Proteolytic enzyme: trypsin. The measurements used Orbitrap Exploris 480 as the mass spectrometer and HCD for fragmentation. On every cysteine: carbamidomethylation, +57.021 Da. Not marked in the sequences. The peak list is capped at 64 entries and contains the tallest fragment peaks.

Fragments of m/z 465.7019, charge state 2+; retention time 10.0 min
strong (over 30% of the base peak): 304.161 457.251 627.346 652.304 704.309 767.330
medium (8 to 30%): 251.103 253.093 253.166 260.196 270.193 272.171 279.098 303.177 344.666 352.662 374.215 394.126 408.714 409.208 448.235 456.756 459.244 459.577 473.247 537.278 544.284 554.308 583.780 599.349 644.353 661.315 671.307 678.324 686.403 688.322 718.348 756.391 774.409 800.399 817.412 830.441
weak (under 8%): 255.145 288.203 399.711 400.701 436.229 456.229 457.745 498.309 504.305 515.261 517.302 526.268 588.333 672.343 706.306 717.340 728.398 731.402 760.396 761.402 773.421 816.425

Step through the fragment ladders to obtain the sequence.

The precursor, m/z 465.7019 with charge state 2+, has neutral mass 929.389 Da.

y ions read from the C-terminal end; the starting point is water plus a proton (19.018):
y? 303.177: +284.159 = possibly Q + R (order not shown)
y? 374.215: +71.038 = A
y? 537.278: +163.063 = Y
y? 652.304: +115.026 = D
y? 767.330: +115.026 = D
Subtract the last y ion from the whole peptide (MH+): 163.07 = Y

b-ion series, N-terminus onward, starting at 1.007 (a proton):
b2 279.098: +278.091 = possibly D + Y, or F + M, or M + M(+15.99) (order not shown)
b3 394.126: +115.028 = D

The steps fix YDDYA[gap 284.159], where a mass stands for residues that they leave open.

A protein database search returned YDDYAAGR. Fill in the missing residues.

284.159 = AGR (calculated 284.160)
The peptide's calculated mass is 929.388 Da.

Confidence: confident, 99%
Ion assignments: 251.10: a2; 279.10: b2; 303.18: y3; 374.22: y4; 394.13: b3; 537.28: y5; 652.30: y6; 767.33: y7